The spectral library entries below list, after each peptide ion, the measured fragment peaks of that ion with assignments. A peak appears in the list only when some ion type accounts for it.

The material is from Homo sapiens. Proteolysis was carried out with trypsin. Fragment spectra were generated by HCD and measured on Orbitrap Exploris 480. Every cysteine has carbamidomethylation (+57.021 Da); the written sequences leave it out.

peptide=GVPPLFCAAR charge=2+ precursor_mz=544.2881
120.0810 [206] "imm(F)"
129.1024 [218] "a2"
175.1191 [113] "y1"
417.7191 [291] "y7^2"
466.2456 [999] "y8^2"
624.2929 [122] "y5"
737.3795 [99] "y6"
834.4309 [386] "y7"
931.4829 [118] "y8"
ID confidence: very strong